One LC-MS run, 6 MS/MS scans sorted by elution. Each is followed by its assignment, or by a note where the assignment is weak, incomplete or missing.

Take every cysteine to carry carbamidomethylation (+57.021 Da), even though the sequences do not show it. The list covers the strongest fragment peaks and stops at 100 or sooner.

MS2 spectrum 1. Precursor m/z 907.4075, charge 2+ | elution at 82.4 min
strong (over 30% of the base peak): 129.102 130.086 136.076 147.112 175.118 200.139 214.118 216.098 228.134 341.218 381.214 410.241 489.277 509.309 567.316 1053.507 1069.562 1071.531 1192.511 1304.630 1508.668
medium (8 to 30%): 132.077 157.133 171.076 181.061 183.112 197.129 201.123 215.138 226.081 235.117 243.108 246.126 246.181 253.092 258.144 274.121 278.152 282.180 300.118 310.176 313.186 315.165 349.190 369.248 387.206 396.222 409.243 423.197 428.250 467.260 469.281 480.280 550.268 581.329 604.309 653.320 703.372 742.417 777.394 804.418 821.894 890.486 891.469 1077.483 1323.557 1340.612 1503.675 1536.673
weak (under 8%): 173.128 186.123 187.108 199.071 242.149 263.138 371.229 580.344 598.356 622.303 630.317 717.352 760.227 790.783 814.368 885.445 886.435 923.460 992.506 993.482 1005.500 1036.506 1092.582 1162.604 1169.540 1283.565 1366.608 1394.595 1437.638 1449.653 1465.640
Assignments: 147.112: y1 +K | 278.152: y2 +M | 349.190: y3 +A | 622.303: y6 +MAA | 1077.483: b9 | 1192.511: b10 +D | 1323.557: b11 +M | 1394.595: b12 +A | 1465.640: b13 +A | 1536.673: b14 +A | 129.102: y1-H2O | 130.086: y1-NH3 | 157.133: a2 | 1437.638: a13 | 1508.668: a14 | 136.076: imm(Y)
Likeliest peptide: LAEQ[Deamidated]AERYDDMAAAMK
Match probability: 0.60
Lower-ranked matches: none

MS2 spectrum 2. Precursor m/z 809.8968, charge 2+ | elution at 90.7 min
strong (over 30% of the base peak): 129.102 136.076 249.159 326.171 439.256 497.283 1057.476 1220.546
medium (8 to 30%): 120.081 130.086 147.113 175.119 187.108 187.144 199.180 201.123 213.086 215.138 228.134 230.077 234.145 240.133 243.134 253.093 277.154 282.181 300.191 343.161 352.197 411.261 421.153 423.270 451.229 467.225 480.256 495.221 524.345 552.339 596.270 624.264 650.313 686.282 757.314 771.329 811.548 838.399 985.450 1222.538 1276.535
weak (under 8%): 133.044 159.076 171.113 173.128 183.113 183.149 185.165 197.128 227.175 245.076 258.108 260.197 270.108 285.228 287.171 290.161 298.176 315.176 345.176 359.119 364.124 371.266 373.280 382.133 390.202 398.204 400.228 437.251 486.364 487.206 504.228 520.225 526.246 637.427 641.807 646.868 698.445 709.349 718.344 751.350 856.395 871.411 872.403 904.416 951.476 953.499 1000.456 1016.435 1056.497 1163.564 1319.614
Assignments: 175.119: y1 +R | 400.228: y4 +PGA | 497.283: y5 +P | 871.411: y8 +MNE | 1000.456: y9 +Q[Deamidated] | 1057.476: y10 +G | 1220.546: y11 +Y | 1319.614: y12 +V | 187.108: b2 +VS | 300.191: b3 +L | 480.256: y5-NH3 | 520.225: y10-H2O++ | 751.350: y14-H2O++ | 282.181: b3-H2O | 136.076: imm(Y)
Likeliest peptide: VSLVYGQ[Deamidated]MNEPPGAR
Match probability: 0.65
Lower-ranked matches: VSLVYGQMN[Deamidated]EPPGAR 0.35

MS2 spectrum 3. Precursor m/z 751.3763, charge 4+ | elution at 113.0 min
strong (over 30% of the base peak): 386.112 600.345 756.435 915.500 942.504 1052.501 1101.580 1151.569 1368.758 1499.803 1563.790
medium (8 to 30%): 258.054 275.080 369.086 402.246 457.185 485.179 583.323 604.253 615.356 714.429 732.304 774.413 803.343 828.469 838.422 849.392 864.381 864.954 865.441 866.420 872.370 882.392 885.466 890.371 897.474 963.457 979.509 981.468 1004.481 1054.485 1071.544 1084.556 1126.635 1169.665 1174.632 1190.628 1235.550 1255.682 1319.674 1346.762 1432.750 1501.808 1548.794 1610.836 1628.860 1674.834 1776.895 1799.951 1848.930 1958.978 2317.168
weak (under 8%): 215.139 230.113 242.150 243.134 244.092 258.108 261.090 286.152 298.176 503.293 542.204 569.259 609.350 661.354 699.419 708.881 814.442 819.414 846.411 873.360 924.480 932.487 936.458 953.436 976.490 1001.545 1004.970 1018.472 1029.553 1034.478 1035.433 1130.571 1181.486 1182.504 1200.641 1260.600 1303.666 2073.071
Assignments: 1190.628: y10 | 1319.674: y11 +E | 1432.750: y12 +L | 1563.790: y13 +M | 932.487: y16++ +ATQ | 275.080: b2 +CN | 386.112: b3 +Q[Ammonia-loss] | 485.179: b4 +V | 542.204: b5 +G | 866.420: b8 +KPV | 979.509: b9 +I | 609.350: y5-NH3 | 1126.635: y10-CH4SO | 1255.682: y11-CH4SO | 1368.758: y12-CH4SO | 1499.803: y13-CH4SO | 1674.834: y14-NH3 | 1799.951: y16-CH4SO | 258.054: b2-NH3 | 369.086: b3-NH3 | 849.392: b8-NH3 | 457.185: a4 | 838.422: a8
Likeliest peptide: CNQ[Ammonia-loss]VGKPVICATQMLESM[Oxidation]TTKPRPTR
Match probability: 0.20
Lower-ranked matches: CNQ[Ammonia-loss]VGKPVICATQM[Oxidation]LESMTTKPRPTR 0.10; CN[Ammonia-loss]QVGKPVICATQMLESM[Oxidation]TTKPRPTR 0.05

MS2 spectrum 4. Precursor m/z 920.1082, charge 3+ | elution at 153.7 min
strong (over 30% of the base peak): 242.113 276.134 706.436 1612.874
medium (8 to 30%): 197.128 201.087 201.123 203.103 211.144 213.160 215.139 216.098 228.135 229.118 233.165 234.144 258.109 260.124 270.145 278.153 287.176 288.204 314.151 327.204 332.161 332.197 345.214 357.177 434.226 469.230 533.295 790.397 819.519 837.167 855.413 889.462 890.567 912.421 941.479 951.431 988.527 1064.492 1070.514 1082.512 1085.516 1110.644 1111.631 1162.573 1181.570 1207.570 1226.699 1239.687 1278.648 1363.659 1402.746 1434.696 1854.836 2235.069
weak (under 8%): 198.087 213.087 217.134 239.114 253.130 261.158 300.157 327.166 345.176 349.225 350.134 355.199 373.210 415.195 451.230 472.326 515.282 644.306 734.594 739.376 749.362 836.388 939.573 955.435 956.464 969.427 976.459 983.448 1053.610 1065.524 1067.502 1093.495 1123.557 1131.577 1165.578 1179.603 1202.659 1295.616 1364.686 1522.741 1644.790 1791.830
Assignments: 278.153: y2 +MK | 739.376: y6 | 941.479: y8 +TT | 1070.514: y9 +E | 1207.570: y10 +H | 1363.659: y12 +GV | 1434.696: y13 +A | 1854.836: y17 | 332.197: b3 +ALF | 2235.069: y21-CH4SO | 836.388: b16-NH3++ | 951.431: b18-NH3++
Likeliest peptide: ALFQPSFLGM[Oxidation]ESAGVHETTFNSIMK
Match probability: 0.85
Lower-ranked matches: none
Theoretical neutral mass: 2757.3142 Da
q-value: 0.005

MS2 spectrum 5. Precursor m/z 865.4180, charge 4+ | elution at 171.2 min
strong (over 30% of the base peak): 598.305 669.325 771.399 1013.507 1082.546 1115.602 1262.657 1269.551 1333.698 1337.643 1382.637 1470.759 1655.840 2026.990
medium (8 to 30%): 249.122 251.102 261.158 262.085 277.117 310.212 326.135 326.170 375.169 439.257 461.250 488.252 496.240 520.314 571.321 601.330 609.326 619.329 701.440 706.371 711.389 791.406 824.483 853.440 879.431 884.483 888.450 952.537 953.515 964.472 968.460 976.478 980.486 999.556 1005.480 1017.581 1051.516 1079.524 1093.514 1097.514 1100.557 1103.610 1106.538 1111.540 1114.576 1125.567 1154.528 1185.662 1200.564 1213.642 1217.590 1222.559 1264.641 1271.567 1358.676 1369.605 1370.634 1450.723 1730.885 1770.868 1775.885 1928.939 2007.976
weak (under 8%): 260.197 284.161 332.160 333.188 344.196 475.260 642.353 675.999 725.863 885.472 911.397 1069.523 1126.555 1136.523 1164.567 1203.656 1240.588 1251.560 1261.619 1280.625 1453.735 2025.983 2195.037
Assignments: 333.188: y3 +GTR | 461.250: y4 +Q | 598.305: y5 +H | 711.389: y6 +I | 824.483: y7 +L | 952.537: y8 +Q | 1115.602: y9 +Y | 1262.657: y10 +F | 1333.698: y11 +A | 1470.759: y12 +H | 1655.840: y14 +GQ | 1770.868: y15 +N[Deamidated] | 1928.939: y17 +GT | 2025.983: y18 +P | 1013.507: y18++ | 675.999: y18+++ | 1106.538: y20++ +GE | 1453.735: y12-NH3 | 791.406: y13-NH3++ | 2007.976: y18-H2O | 1069.523: y19-NH3++ | 2195.037: y20-NH3 | 1097.514: y20-H2O++ | 1240.588: y22-NH3++ | 326.135: b3-H2O | 310.212: int(PIV)
Likeliest peptide: EVDYSTGPIVWGEPGTN[Deamidated]GQHAFYQLIHQGTR
Match probability: 0.98
Lower-ranked matches: none
Theoretical neutral mass: 3457.6327 Da
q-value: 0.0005

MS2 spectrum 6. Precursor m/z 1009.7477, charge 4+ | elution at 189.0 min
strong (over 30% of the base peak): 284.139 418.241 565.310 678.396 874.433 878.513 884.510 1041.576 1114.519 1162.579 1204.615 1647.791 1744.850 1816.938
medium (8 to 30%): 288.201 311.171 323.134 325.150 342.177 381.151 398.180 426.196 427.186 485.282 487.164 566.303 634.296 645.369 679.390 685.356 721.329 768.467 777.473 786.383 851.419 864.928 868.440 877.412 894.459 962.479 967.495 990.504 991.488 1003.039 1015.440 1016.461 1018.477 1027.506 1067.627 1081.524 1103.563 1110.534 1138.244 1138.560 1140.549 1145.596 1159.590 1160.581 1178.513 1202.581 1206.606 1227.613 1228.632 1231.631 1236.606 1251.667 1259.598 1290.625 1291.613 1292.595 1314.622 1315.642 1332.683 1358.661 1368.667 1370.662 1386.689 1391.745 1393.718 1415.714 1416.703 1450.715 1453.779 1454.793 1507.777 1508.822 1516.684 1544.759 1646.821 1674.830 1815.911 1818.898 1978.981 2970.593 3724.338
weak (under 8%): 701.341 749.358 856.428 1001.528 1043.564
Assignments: 418.241: y4 | 565.310: y5 +F | 678.396: y6 +L | 777.473: y7 +V | 878.513: y8 +T | 1041.576: y9 +Y | 1204.615: y10 +Y | 1332.683: y11 +Q | 342.177: b3 +VQN | 1259.598: b11 | 864.928: b16++ | 1315.642: y11-NH3 | 1978.981: y17-CH4SO | 1081.524: y18-H2O++ | 1202.581: y20-NH3++ | 325.150: b3-NH3 | 856.428: b16-NH3++ | 398.180: int(NPW) | 427.186: int(PN[Deamidated]VD)
Likeliest peptide: VQNPWPN[Deamidated]VDAHSGVLLQHYGLTEM[Oxidation]QYYTVLFGVSR
Match probability: 0.55
Lower-ranked matches: VQNPWPNVDAHSGVLLQHYGLTEM[Oxidation]QYYTVLFGVSR with an M+1 precursor 0.10; VQNPWPNVDAHSGVLLQ[Deamidated]HYGLTEM[Oxidation]QYYTVLFGVSR 0.05

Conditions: Species sampled: Schistosoma mansoni. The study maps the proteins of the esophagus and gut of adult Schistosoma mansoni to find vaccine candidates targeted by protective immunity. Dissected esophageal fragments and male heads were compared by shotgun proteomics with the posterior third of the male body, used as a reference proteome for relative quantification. Experimental condition: material: male head; time: adult, 45 days after mouse infection; sex: male. Peptides were generated by digestion with trypsin.